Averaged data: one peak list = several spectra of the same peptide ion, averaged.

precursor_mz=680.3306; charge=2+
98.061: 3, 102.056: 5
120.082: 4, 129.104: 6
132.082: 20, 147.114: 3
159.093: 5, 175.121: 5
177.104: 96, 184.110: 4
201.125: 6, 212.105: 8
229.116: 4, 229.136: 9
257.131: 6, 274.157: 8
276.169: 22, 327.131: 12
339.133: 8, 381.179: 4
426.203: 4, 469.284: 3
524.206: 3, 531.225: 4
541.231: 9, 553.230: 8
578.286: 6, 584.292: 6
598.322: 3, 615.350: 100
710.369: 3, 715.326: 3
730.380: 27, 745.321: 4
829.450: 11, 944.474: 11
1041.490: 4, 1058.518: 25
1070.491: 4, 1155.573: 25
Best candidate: (cam)-FPNDVDPIETR, probability 0.99
Theoretical neutral mass: 1358.6466 Da
Backbone bonds with an ion: 8 of 10
Protein match: Pyruvate dehydrogenase E1 component (aceE, P0AFG8)
Identified fragments: 175.12 [y1+]; 276.17 [y2+]; 615.35 [y5+]; 730.38 [y6+]; 829.45 [y7+]; 944.47 [y8+]; 1058.52 [y9+]; 1155.57 [y10+]; 578.29 [y10++]; 531.23 [b4+]; 745.32 [b6+]; 598.32 [y5-NH3+]; 1041.49 [y9-NH3+]; 177.10 [a1+]; 274.16 [a2+]; 184.11 [internal PN-CO]; 212.11 [internal PN]; 327.13 [internal PND]; 426.20 [internal PNDV]; 541.23 [internal PNDVD]; 102.06 [imm. E]; 120.08 [imm. F]

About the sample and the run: The sample was sourced from Escherichia coli. Fragmentation mode: HCD.